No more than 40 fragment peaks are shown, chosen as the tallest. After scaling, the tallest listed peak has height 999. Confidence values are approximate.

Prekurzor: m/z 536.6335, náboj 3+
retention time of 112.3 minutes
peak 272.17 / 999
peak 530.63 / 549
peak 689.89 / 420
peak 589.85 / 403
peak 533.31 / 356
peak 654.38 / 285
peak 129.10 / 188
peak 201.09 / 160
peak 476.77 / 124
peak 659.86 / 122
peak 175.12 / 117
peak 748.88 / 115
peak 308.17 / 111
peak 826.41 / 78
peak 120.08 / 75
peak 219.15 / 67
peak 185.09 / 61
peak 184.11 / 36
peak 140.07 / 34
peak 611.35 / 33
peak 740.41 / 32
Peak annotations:
mz,ion
175.12,y1 +R
272.17,y2 +P
611.35,y5 +PLE
476.77,y8^2+ +NAR
533.31,y9^2+ +L
589.85,y10^2+ +L
654.38,y11^2+ +E
689.89,y12^2+ +A
659.86,b12-H2O^2+
530.63,p-H2O^3+
201.09,int(AE)
Possible identities: {"QTAELLNARPLEPR": 0.99}
PTMs: none | Calculated monoisotopic mass: 1606.8791 Da | Precursor error: -0.3 ppm | Intensity explained: 82% | Bond coverage: 8 of 13 | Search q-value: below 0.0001 | Measured neutral mass: 1606.879 Da | Order taken from the database: Q1-T2, N7-R9, P10-E12

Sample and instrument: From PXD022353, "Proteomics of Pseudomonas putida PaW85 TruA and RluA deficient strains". Source species: Pseudomonas putida KT2440. Protease for the digest: trypsin. Recorded on LTQ Orbitrap XL.